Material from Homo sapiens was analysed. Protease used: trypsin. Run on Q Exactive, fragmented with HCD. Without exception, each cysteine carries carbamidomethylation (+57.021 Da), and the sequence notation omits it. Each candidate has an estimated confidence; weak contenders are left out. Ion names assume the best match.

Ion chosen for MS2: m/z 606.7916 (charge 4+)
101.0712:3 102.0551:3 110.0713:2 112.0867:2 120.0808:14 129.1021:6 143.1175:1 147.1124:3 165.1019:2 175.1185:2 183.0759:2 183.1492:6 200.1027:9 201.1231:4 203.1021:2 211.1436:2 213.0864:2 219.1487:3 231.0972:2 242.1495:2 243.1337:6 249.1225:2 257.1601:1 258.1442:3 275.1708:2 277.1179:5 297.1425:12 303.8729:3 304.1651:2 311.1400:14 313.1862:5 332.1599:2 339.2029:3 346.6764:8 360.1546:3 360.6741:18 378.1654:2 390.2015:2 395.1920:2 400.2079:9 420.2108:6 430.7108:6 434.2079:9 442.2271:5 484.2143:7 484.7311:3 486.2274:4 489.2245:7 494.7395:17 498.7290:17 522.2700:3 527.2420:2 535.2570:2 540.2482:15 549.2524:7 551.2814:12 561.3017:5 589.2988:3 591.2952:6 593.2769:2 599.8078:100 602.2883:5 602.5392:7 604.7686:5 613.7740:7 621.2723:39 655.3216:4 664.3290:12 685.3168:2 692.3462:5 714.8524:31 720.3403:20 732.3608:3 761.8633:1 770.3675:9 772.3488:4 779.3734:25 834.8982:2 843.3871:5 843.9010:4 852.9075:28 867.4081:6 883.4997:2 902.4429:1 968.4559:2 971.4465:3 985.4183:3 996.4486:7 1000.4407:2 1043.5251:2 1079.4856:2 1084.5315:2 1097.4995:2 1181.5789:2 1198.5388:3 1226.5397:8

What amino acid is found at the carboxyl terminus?
Arginine (R)

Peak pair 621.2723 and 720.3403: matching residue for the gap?
The residue mass of valine (V) is 99.0684, which matches the gap of 99.0680.

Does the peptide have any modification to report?
Modified: yes (cyclisation to pyroglutamate on the N-terminus).

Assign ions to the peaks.
ion	m/z
y1	175.1185
y4	489.2245
y7 2+	395.1920
y8 2+	430.7108
y9 2+	494.7395
y10 2+	551.2814
y11 2+	599.8078
y11 3+	400.2079
y12 2+	664.3290
y13 2+	714.8524
y14 2+	779.3734
y15 2+	852.9075
y16 2+	902.4429
b2	213.0864
b4	484.2143
b5	621.2723
b5 2+	311.1400
b6	720.3403
b6 2+	360.6741
b7	867.4081
b7 2+	434.2079
b8	996.4486
b8 2+	498.7290
b9	1097.4995
b9 2+	549.2524
b10	1226.5397
b10 2+	613.7740
y6-NH3	685.3168
y7-NH3	772.3488
y8-NH3	843.3871
y9-NH3	971.4465
y9-NH3 2+	486.2274
y10-NH3	1084.5315
y11-NH3	1181.5789
y11-NH3 2+	591.2952
y12-H2O 2+	655.3216
y14-H2O 2+	770.3675
y15-H2O 2+	843.9010
b9-H2O	1079.4856
b9-H2O 2+	540.2482
b10-H2O 2+	604.7686
a5	593.2769
a6	692.3462
a8	968.4559
a10	1198.5388
p-H2O 4+	602.2883
p-NH3 4+	602.5392
internal PL-CO	183.1492
internal QA	200.1027
internal ET-CO	203.1021
internal PL	211.1436
internal ET	231.0972
internal LQ	242.1495
internal FE-CO	249.1225
internal FE	277.1179
internal LQA	313.1862
internal PLQ	339.2029
internal FET-H2O	360.1546
internal FET	378.1654
Q immonium	101.0712
E immonium	102.0551
H immonium	110.0713
R-NH3 immonium	112.0867
F immonium	120.0808

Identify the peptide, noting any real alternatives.
[Gln->pyro-Glu]-QTDRHVFETEPLQASGRPCGR (firm)

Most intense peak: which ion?
The annotation at m/z 599.8078 is y11 2+, which stands for the last 11 residues (PLQASGRPCGR), charge 2+.

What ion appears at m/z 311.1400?
The signal at m/z 311.1400 is annotated b5 2+: the first 5 residues (QTDRH), charge 2+.